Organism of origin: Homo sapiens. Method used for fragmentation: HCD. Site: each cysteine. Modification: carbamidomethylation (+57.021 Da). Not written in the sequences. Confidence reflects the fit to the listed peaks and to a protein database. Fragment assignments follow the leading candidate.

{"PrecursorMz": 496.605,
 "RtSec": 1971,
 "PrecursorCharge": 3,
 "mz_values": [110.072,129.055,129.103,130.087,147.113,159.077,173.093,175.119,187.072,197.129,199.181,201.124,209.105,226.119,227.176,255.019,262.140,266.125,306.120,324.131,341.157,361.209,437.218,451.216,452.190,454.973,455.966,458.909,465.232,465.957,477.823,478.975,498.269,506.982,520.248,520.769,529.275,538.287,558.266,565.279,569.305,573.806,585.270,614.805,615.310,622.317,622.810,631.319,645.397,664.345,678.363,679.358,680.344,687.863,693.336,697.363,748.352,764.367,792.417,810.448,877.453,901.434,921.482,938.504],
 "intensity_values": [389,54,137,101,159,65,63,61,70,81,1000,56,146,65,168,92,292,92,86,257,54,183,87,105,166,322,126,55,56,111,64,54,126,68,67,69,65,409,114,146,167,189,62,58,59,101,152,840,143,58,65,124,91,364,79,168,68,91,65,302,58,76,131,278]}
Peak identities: 147.113 is y1 +K, 262.140 is y2 +D, 361.209 is y3 +V, 498.269 is y4 +H, 569.305 is y5 +A, 697.363 is y6 +Q, 810.448 is y7 +L, 938.504 is y8 +Q, 538.287 is y9^2+ +H, 573.806 is y10^2+ +A, 631.319 is y11^2+ +D, 687.863 is y12^2+ +I, 458.909 is y12^3+, 227.176 is b2 +LI, 678.363 is b6, 129.103 is y1-H2O, 130.087 is y1-NH3, 679.358 is y6-H2O, 680.344 is y6-NH3, 921.482 is y8-NH3, 622.317 is y11-H2O^2+, 622.810 is y11-NH3^2+, 199.181 is a2, 159.077 is int. DA-CO, 187.072 is int. DA, 209.105 is int. AH, 266.125 is int. HQ, 324.131 is int. DAH, 437.218 is int. IDAH, 452.190 is int. DAHQ, 110.072 is immonium H
Suggested sequence: LIDAHQLQAHVDK
ID confidence: 0.99
Alternative assignments: n/a
Theoretical neutral mass: 1486.7892 Da | Matched intensity: 71% | Organism: Homo sapiens | Residues the ladder does not order: none